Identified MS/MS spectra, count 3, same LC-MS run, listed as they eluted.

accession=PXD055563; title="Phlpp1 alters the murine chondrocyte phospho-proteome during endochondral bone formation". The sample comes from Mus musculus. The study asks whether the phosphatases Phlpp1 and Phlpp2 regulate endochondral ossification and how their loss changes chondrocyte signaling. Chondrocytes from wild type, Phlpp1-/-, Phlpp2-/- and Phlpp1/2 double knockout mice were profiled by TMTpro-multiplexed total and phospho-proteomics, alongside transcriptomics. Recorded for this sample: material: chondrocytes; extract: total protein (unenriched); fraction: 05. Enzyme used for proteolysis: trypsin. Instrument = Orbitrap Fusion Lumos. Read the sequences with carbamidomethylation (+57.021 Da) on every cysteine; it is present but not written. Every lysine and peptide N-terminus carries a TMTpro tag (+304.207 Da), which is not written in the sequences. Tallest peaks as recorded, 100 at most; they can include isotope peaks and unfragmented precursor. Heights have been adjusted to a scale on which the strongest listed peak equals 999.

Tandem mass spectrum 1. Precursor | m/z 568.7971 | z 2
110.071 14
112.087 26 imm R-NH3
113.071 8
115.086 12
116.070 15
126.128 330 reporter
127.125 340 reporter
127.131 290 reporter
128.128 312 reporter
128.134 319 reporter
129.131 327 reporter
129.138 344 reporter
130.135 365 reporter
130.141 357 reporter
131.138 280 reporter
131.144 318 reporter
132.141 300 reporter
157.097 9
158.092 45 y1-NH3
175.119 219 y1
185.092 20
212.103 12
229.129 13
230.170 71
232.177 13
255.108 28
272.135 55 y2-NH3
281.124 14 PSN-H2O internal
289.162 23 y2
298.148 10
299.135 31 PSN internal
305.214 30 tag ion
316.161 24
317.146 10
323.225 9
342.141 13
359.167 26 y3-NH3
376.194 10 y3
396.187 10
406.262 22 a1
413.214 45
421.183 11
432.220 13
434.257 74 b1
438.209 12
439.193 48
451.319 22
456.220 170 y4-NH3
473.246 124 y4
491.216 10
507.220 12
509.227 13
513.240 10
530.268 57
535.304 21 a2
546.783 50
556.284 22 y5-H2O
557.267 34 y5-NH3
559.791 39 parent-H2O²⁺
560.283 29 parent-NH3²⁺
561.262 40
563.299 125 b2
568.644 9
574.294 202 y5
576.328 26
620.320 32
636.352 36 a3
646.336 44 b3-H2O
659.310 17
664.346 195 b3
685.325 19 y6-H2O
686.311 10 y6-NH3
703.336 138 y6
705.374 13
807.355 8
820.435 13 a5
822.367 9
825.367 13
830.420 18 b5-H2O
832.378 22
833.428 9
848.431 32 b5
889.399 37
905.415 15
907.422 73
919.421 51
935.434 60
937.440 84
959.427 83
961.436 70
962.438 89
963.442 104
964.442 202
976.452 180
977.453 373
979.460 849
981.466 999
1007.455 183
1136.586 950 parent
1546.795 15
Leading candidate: EETPSNR
Match probability: 99%

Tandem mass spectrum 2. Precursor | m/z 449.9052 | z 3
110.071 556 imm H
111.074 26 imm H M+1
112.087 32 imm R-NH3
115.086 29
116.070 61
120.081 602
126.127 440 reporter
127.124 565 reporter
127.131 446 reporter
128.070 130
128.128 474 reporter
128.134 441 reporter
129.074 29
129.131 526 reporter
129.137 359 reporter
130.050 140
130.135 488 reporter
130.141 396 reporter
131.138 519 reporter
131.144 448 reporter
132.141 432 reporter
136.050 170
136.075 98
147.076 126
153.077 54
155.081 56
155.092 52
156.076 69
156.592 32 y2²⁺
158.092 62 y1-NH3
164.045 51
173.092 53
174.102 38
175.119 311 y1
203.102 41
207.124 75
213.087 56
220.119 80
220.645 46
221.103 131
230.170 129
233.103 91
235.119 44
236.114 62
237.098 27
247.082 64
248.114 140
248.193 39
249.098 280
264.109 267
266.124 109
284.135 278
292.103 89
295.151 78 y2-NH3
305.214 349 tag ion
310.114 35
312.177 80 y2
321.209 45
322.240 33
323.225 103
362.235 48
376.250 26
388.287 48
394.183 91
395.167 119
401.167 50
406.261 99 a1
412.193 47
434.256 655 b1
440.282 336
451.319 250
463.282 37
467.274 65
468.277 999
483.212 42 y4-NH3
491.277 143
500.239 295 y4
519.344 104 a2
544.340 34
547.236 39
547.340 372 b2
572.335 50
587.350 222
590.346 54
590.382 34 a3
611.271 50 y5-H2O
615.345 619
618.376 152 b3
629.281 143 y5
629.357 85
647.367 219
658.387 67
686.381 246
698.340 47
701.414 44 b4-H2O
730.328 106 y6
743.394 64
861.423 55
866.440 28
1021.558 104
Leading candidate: ELATEGMHR
Match probability: 99%

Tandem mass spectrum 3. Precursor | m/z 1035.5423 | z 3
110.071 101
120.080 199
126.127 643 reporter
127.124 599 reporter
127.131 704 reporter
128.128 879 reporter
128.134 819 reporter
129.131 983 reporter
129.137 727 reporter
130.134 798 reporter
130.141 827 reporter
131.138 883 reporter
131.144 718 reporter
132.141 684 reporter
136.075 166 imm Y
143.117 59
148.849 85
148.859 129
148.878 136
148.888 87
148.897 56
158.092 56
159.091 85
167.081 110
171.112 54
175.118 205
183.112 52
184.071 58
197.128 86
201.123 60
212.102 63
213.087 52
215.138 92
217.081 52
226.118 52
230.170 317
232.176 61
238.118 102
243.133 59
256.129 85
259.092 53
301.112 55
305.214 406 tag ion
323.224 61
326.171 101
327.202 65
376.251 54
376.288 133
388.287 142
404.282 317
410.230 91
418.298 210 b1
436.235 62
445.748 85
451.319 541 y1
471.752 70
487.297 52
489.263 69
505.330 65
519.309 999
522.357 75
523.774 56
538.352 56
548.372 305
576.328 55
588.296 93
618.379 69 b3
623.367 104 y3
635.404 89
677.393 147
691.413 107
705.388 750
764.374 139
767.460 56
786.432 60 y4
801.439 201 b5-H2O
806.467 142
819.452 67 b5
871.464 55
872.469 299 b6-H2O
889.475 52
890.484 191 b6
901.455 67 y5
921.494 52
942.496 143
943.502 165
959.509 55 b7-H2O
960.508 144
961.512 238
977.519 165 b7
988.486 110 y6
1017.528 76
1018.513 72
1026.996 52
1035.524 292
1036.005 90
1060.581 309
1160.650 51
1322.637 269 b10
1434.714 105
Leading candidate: LAENSASSEELLVAEVGISDYGDK
Match probability: 99%